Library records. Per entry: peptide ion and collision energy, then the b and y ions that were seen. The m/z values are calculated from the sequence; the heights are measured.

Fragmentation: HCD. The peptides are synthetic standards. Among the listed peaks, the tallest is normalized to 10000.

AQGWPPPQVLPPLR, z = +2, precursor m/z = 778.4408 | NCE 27
175.119   45 <y1+>
200.103   1177 <b2+>
257.124   1415 <b3+>
385.256   86 <y3+>
443.204   1479 <b4+>
460.290   404 <y8++>
482.309   1460 <y4+>
508.816   712 <y9++>
540.257   305 <b5+>
557.343   10000 <y10++>
595.393   221 <y5+>
637.309   44 <b6+>
650.382   310 <y11++>
678.893   29 <y12++>
694.461   45 <y6+>
919.572   435 <y8+>
961.489   43 <b9+>
1016.625   1421 <y9+>
1074.573   403 <b10+>
1113.678   8428 <y10+>
1356.779   319 <y12+>

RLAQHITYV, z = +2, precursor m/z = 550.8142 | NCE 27
118.086   226 <y1+>
281.150   2834 <y2+>
303.677   2793 <b5++>
341.230   237 <b3+>
360.219   3813 <b6++>
382.197   1307 <y3+>
410.743   10000 <b7++>
469.288   1724 <b4+>
492.275   3894 <b8++>
495.281   215 <y4+>
606.347   3533 <b5+>
632.340   367 <y5+>
719.431   5171 <b6+>
820.479   2515 <b7+>
983.542   215 <b8+>

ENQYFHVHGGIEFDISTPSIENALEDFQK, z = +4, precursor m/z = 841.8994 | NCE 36
147.113   2781 <y1+>
244.093   1359 <b2+>
275.171   1168 <y2+>
372.151   1589 <b3+>
422.240   2969 <y3+>
537.267   4070 <y4+>
585.260   1265 <b10++>
666.309   4526 <y5+>
706.323   5054 <b12++>
779.393   4712 <y6+>
819.342   1393 <b6+>
837.371   10000 <b14++>
850.430   3174 <y7+>
893.913   1186 <b15++>
964.473   4668 <y8+>
1055.469   1263 <b8+>
1093.516   2664 <y9+>
1206.600   1099 <y10+>
1282.596   1011 <b11+>

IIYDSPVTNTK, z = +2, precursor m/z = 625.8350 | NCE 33
147.113   504 <y1+>
227.175   4226 <b2+>
248.160   751 <y2+>
330.190   632 <y6++>
362.203   2098 <y3+>
373.706   266 <y7++>
390.239   119 <b3+>
463.251   5405 <y4+>
505.266   106 <b4+>
592.298   97 <b5+>
659.372   6011 <y6+>
746.404   5645 <y7+>
861.431   4199 <y8+>
1024.495   10000 <y9+>
1137.579   900 <y10+>

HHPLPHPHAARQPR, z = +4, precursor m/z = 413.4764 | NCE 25
138.066   116 <b2++>
175.119   134 <y1+>
243.135   230 <b4++>
275.125   3582 <b2+>
291.661   177 <b5++>
311.511   2793 <y8+++>
360.190   1200 <b6++>
389.548   3413 <y10+++>
418.236   1137 <y7++>
427.243   216 <y11+++>
459.593   3472 <y12+++>
466.762   10000 <y8++>
485.262   1320 <b4+>
505.280   2957 <y13+++>
535.292   820 <y9++>
582.315   742 <b5+>
583.818   7798 <y10++>
640.360   693 <y11++>
688.887   1339 <y12++>
719.374   266 <b6+>

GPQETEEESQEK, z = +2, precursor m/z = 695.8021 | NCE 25
147.113   1276 <y1+>
155.081   1555 <b2+>
276.155   814 <y2+>
283.140   2400 <b3+>
412.183   3992 <b4+>
491.246   2433 <y4+>
513.230   2440 <b5+>
618.765   1719 <y10++>
620.289   2778 <y5+>
667.291   2844 <y11++>
749.331   3730 <y6+>
771.316   899 <b7+>
878.374   5225 <y7+>
900.358   1362 <b8+>
979.421   10000 <y8+>
1108.464   8257 <y9+>
1236.523   2449 <y10+>
1244.491   1709 <b11+>

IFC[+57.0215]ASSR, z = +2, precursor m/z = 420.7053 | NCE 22
175.119   98 <y1+>
261.160   2600 <b2+>
290.629   1059 <y5++>
349.183   645 <y3+>
364.163   1813 <y6++>
420.220   9424 <y4+>
580.251   10000 <y5+>
727.319   2905 <y6+>

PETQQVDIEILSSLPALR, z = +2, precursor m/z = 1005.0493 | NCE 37
175.119   5327 <y1+>
227.103   9556 <b2+>
328.150   5874 <b3+>
456.209   3782 <b4+>
456.293   7808 <y4+>
569.377   1572 <y5+>
584.267   2764 <b5+>
656.409   1937 <y6+>
743.441   5220 <y7+>
798.363   1076 <b7+>
856.525   6650 <y8+>
969.609   4536 <y9+>
1098.652   7944 <y10+>
1211.736   6411 <y11+>
1326.763   10000 <y12+>
1425.831   5869 <y13+>
1553.890   2554 <y14+>

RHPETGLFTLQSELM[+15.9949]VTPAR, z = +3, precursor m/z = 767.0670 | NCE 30
175.119   3384 <y1+>
294.167   3452 <b2+>
339.670   714 <b6++>
343.209   9297 <y3+>
396.212   2678 <b7++>
444.257   6509 <y4+>
469.746   3181 <b8++>
520.263   7363 <b4+>
520.270   7363 <b9++>
543.325   4377 <y5+>
576.812   2812 <b10++>
621.310   573 <b5+>
640.841   2944 <b11++>
678.332   2157 <b6+>
684.357   2583 <b12++>
690.360   5264 <y6+>
748.878   3127 <b13++>
791.416   7183 <b7+>
803.444   5112 <y7+>
805.420   2559 <b14++>
878.938   2969 <b15++>
932.487   3027 <y8+>
938.484   4548 <b8+>
1019.519   10000 <y9+>
1039.532   4690 <b9+>
1147.578   4441 <y10+>
1152.616   3435 <b10+>
1260.662   793 <y11+>
1280.675   1476 <b11+>

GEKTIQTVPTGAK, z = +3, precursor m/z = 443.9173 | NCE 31
147.113   436 <y1+>
187.071   492 <b2+>
218.150   269 <y2+>
237.140   1321 <y5++>
275.171   1227 <y3+>
286.674   60 <y6++>
315.166   179 <b3+>
329.182   205 <b6++>
376.219   1439 <y4+>
379.706   260 <b7++>
416.214   486 <b4+>
429.240   135 <b8++>
473.272   10000 <y5+>
529.298   795 <b5+>
572.340   1061 <y6+>
657.357   569 <b6+>
673.388   961 <y7+>
758.404   1056 <b7+>
801.446   76 <y8+>
857.473   73 <b8+>
1015.578   60 <y10+>

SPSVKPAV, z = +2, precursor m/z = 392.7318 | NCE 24
118.086   677 <y1+>
185.092   3142 <b2+>
189.123   158 <y2+>
272.124   294 <b3+>
286.176   1181 <y3+>
298.674   18 <b6++>
300.689   398 <y6++>
334.192   612 <b7++>
349.216   10000 <y7++>
371.193   164 <b4+>
414.271   1250 <y4+>
499.287   130 <b5+>
513.340   838 <y5+>
596.340   118 <b6+>
600.372   5449 <y6+>
667.377   1018 <b7+>
697.424   388 <y7+>

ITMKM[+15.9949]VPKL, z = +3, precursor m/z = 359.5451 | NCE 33
132.102   4634 <y1+>
260.197   3479 <y2+>
357.250   10000 <y3+>
366.228   1151 <y6++>
431.748   1088 <y7++>
456.318   1171 <y4+>
482.272   1140 <y8++>
603.353   1508 <y5+>
731.448   2739 <y6+>

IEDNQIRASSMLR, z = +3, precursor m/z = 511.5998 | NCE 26
175.119   159 <y1+>
243.134   1298 <b2+>
358.161   119 <b3+>
410.727   387 <y7++>
467.269   280 <y8++>
470.746   37 <b8++>
506.276   244 <y4+>
531.298   215 <y9++>
588.319   1475 <y10++>
593.308   98 <y5+>
645.833   9907 <y11++>
664.345   171 <y6+>
710.354   10000 <y12++>